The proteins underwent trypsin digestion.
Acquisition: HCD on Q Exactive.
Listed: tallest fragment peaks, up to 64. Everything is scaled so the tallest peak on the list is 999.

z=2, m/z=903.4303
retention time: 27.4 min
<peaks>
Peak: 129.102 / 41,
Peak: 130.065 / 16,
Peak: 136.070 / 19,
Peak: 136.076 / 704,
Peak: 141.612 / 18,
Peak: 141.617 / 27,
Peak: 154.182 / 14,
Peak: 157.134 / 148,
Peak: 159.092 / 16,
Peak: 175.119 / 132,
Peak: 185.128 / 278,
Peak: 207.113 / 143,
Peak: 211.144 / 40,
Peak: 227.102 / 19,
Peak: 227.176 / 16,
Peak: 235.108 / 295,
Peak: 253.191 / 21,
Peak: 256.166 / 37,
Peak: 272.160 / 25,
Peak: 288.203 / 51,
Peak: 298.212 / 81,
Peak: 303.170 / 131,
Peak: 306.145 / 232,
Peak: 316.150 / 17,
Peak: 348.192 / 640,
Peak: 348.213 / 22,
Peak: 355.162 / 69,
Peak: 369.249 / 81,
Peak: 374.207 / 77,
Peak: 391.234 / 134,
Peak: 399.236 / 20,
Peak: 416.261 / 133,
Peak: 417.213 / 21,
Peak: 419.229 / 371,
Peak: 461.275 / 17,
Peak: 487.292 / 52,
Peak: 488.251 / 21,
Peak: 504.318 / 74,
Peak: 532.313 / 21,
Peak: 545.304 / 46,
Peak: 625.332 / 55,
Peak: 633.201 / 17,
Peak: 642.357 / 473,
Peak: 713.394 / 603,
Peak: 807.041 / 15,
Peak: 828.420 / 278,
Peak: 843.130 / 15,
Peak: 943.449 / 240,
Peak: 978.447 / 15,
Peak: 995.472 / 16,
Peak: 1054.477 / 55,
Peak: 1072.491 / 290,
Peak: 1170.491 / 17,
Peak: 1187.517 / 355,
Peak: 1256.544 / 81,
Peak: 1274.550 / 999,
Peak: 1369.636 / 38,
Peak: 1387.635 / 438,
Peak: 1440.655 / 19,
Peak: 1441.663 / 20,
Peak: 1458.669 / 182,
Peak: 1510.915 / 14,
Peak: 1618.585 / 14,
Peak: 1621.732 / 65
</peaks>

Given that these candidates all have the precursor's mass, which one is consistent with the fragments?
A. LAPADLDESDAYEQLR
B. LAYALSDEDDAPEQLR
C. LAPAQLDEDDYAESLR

B, peptide LAYALSDEDDAPEQLR. Matches (b and y ions) = 6 for A, 19 for B and 4 for C.

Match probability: 0.99
Fragment annotation:
136.076 → immonium Y
157.134 → a2+
175.119 → y1+
185.128 → b2+
207.113 → int. AY-CO
227.102 → int. PE
235.108 → int. AY
272.160 → int. ALS
288.203 → y2+
306.145 → int. AYA
316.150 → int. LSD
348.192 → b3+
355.162 → int. PEQ
391.234 → a4+
399.236 → y3-NH3+
416.261 → y3+
419.229 → b4+
504.318 → a5+
532.313 → b5+
545.304 → y4+
625.332 → y5-NH3+
642.357 → y5+
713.394 → y6+
828.420 → y7+
943.449 → y8+
978.447 → b9+
1054.477 → y9-H2O+
1072.491 → y9+
1170.491 → y10-NH3+
1187.517 → y10+
1256.544 → y11-H2O+
1274.550 → y11+
1387.635 → y12+
1440.655 → y13-H2O+
1441.663 → y13-H2O+ M+1
1458.669 → y13+
1621.732 → y14+